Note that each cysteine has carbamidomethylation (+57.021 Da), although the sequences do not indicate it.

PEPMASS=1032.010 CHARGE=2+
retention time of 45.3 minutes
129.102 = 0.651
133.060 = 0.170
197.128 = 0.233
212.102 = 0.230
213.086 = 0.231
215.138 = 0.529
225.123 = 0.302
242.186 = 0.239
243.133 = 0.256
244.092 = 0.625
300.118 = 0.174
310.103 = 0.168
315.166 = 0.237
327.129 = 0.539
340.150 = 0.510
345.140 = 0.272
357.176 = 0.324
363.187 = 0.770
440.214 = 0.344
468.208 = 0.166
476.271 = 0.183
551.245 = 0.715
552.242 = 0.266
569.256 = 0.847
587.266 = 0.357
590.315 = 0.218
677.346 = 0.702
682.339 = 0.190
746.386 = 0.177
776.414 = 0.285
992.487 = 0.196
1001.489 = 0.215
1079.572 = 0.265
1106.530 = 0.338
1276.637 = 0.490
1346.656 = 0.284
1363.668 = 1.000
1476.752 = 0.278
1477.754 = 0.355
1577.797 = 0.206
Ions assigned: 363.187 [y3]; 476.271 [y4]; 590.315 [y5]; 677.346 [y6]; 776.414 [y7]; 992.487 [y9]; 1106.530 [y10]; 1276.637 [y12]; 1363.668 [y13]; 682.339 [y13++]; 1476.752 [y14]; 1577.797 [y15]; 243.133 [b2]; 587.266 [b5]; 225.123 [b2-H2O]; 340.150 [b3-H2O]; 468.208 [b4-H2O]; 569.256 [b5-H2O]; 215.138 [a2]; 242.186 [int. LK]; 244.092 [int. DQ]; 315.166 [int. SNL]; 327.129 [int. DQT-H2O]; 345.140 [int. DQT]; 357.176 [int. LDQ]; 1477.754 [y14 13C]
Peptide call: ELDQTISGLNTDVSNLKTD
Estimated probability: 0.99
PTMs: none; Theoretical neutral mass: 2062.0066 Da; Bond coverage: 12 of 18; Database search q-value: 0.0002; Precursor neutral mass: 2062.005 Da; Termini: one end was not made by the enzyme; Order not shown by the fragments: E1-L2, D3-Q4, G8-L9, T11-D12, K17-D19

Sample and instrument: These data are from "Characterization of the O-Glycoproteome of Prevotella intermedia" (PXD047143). This one is from Prevotella intermedia ATCC 25611 = DSM 20706. The sample: strain: ATCC 25611. Protease: trypsin. Spectrometer: Orbitrap Fusion Lumos.